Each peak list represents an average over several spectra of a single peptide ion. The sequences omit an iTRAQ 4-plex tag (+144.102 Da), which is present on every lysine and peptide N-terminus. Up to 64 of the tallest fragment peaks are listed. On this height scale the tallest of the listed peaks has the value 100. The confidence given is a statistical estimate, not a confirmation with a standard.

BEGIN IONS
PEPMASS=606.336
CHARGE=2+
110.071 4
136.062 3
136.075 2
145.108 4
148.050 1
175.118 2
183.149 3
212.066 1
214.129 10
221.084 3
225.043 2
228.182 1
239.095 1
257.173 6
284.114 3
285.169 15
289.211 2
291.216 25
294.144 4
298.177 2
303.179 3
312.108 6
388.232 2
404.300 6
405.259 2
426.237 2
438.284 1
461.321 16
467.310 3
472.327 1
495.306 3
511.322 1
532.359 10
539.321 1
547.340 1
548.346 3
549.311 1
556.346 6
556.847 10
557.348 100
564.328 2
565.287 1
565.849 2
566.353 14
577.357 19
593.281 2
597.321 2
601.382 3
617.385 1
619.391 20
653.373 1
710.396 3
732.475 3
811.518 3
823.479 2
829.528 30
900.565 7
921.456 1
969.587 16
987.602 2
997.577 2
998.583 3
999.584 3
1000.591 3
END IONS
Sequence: S(+79.97)APISAGIK
Match confidence: 99%
Modifications: phosphorylation on S1
Bonds covered: 8 of 8
Identified fragments:
y1	291.216
y2	404.300
y3	461.321
y4	532.359
y5	619.391
y6	732.475
y7	829.528
y8	900.565
b1	312.108
b4	593.281
b8	921.456
y5-H2O	601.382
y7-H2O	811.518
b2-H3PO4	285.169
b4-H3PO4	495.306
b6-H3PO4	653.373
b7-H3PO4	710.396
b8-H3PO4	823.479
a1	284.114
a4	565.287
parent-H3PO4 2+	557.348
internal PIS	298.177
internal PISAG	426.237
internal PISAGI	539.321
intact tag	145.108

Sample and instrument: Organism(s): Plasmodium falciparum. The peptide ions were fragmented by HCD.